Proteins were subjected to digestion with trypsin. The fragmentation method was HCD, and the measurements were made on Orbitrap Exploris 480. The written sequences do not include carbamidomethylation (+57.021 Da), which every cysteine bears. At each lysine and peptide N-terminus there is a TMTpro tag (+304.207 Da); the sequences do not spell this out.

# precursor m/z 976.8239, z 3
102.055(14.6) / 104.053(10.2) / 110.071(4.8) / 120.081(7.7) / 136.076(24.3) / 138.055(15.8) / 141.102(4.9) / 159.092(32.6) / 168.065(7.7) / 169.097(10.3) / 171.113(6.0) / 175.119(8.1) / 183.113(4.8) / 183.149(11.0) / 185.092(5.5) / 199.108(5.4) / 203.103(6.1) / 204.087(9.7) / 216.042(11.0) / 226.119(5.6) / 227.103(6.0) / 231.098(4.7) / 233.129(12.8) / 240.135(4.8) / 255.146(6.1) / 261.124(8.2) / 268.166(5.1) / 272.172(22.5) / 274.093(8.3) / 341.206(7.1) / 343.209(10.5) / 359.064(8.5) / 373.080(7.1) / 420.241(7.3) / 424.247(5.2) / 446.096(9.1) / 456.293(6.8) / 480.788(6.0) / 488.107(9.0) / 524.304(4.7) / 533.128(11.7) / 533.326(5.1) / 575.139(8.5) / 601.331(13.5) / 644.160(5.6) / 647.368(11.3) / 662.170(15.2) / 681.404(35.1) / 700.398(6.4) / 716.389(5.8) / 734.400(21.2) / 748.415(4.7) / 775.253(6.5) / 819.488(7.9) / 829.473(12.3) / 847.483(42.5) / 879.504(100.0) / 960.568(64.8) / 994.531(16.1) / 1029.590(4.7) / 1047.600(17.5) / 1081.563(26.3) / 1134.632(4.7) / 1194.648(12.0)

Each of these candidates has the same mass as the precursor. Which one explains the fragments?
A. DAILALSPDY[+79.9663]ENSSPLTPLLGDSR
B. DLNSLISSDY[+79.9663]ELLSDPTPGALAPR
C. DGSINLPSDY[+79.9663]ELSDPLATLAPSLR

Option B.

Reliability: 98%
Ion assignments:
879.504  y9
960.568  b6
847.483  b5
681.404  y7
1081.563  y11
136.076  immonium Y
272.172  y2
734.400  b4
1047.600  b7
994.531  y10
102.055  immonium E
829.473  b5-H2O
1194.648  y12
533.128  internal SSDY[+79.9663]
647.368  b3
216.042  immonium Y(ph)
343.209  y3
169.097  internal AP
446.096  internal SDY[+79.9663]
488.107  internal DY[+79.9663]E
575.139  internal SDY[+79.9663]E
359.064  internal DY[+79.9663]
175.119  y1
819.488  a5
420.241  b1
341.206  y7²⁺
373.080  internal Y[+79.9663]E
456.293  y4
255.146  y2-NH3
171.113  internal PT-CO
716.389  b4-H2O
226.119  internal PGA
199.108  internal PT
533.326  b2
141.102  internal AP-CO
1134.632  b8
1029.590  b7-H2O